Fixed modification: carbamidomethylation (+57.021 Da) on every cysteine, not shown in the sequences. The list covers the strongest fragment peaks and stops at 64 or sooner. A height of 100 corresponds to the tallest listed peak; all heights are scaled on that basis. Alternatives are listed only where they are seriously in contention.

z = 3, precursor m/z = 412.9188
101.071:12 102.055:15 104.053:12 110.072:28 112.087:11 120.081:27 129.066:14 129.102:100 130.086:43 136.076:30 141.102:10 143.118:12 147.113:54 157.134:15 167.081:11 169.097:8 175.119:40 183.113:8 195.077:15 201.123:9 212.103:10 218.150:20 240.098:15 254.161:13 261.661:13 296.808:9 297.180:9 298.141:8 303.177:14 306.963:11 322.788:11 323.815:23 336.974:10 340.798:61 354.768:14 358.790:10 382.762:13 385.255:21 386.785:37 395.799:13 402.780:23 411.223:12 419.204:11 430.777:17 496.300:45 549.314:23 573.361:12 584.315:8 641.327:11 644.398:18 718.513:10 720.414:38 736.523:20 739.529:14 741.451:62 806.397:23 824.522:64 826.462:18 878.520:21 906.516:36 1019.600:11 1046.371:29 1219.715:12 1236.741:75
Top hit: RPNKPAELIAK, 99%
Modified residues: none | Formula: C55H97N17O15 | Precursor error: -0.4 ppm | Bonds covered: 7 of 10
Annotation:
102.055  E immonium
112.087  R-NH3 immonium
129.102  y(1)-H2O
130.086  y(1)-NH3
147.113  y(1)
201.123  y(2)-NH3
218.150  y(2)
254.161  b(2)
297.180  b(5) 2+
298.141  internal PAE
411.223  internal PAEL
496.300  b(4)
573.361  y(5)
644.398  y(6)
741.451  y(7)
878.520  a(8)
906.516  b(8)
1019.600  b(9)
1236.741  precursor

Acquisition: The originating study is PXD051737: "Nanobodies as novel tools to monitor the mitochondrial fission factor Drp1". The sample was sourced from Homo sapiens. Experimental condition: strain: HEK293; material: cell lysate pull-down (bound fraction); extract: nanotrap immunoprecipitation. Digestion enzyme: trypsin. MS instrument: Q Exactive HF. Peaks come from MaxQuant's processed lists, in which most multiply charged fragments are given as 1+.